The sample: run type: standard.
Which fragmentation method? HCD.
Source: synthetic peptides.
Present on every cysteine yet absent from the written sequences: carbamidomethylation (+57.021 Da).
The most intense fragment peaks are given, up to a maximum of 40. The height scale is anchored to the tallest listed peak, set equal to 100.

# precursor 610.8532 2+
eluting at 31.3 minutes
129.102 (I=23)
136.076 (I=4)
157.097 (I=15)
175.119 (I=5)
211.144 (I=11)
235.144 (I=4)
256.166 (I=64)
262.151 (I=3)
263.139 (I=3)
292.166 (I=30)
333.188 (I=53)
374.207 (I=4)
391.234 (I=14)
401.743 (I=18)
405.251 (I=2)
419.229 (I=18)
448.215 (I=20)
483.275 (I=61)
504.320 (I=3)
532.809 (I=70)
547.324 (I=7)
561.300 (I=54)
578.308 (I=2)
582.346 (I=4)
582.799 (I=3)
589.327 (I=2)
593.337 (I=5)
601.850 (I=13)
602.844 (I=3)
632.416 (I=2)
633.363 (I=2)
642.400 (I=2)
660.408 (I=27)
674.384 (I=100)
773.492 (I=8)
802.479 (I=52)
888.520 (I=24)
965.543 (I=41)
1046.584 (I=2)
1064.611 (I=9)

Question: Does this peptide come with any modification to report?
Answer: None.

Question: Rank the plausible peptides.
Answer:
#1 GVVYKIIDASR | high

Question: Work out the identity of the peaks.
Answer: 674.384 (y(6)), 532.809 (y(9)++), 256.166 (b(3)), 483.275 (y(8)++), 561.300 (y(5)), 333.188 (y(3)), 802.479 (y(7)), 965.543 (y(8)), 292.166 (int YK), 660.408 (b(6)), 888.520 (b(8)), 129.102 (a(2)), 448.215 (y(4)), 401.743 (y(7)++), 419.229 (b(4)), 157.097 (b(2)), 391.234 (a(4)), 601.850 (p-H2O++), 1064.611 (y(9)), 773.492 (b(7)), 547.324 (b(5)), 175.119 (y(1)), 136.076 (immonium Y), 235.144 (int VY-CO), 582.346 (y(10)++), 262.151 (y(2)), 263.139 (int VY), 504.320 (int VYKI), 632.416 (a(6)), 642.400 (b(6)-H2O), 405.251 (int YKI), 1046.584 (b(10))